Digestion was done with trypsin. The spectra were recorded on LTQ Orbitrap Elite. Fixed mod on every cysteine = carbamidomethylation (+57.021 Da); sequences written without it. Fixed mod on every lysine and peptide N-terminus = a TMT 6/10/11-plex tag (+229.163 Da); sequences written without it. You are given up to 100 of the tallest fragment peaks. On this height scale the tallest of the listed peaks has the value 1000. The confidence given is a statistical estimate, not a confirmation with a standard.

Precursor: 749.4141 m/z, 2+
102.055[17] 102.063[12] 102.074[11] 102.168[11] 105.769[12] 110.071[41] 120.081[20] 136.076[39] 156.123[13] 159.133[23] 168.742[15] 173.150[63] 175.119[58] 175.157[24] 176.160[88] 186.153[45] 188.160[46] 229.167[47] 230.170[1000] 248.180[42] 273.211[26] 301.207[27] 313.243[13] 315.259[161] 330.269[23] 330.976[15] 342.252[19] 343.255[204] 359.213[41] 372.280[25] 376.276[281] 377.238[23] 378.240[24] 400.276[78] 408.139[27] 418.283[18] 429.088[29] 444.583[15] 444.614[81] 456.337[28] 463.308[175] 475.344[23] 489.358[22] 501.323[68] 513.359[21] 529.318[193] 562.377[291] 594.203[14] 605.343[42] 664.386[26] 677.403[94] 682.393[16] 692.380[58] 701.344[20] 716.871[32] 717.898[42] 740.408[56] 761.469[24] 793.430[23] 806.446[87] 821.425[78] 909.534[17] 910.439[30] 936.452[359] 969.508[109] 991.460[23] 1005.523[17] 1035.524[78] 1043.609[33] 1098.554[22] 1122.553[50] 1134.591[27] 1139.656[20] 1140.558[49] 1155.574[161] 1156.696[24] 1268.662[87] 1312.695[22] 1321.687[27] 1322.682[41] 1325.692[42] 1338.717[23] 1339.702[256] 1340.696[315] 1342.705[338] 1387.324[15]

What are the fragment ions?
376.276 y1; 463.308 y2; 562.377 y3; 677.403 y4; 806.446 y5; 969.508 y6; 1098.554 y7; 1155.574 y8; 343.255 b1; 400.276 b2; 529.318 b3; 692.380 b4; 821.425 b5; 936.452 b6; 1035.524 b7; 1122.553 b8; 315.259 a1; 372.280 a2; 501.323 a3; 664.386 a4; 793.430 a5; 740.408 parent-H2O++; 408.139 int YED; 102.055 imm E; 136.076 imm Y; 230.170 cleaved tag

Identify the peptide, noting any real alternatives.
LGEYEDVSK [secure]

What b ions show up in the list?
b1, b2, b3, b4, b5, b6, b7 and b8.

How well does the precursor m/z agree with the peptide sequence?
+0.6 ppm, based on a calculated m/z of 749.4137.

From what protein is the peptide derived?
Tubulin-folding cofactor B (Tbcb, Q1RP74), residues 95 to 103 (not unique: other genes encoding it, 1).

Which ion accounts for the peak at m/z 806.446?
That peak, m/z 806.446, is y5: the last 5 residues (EDVSK), charge 1+.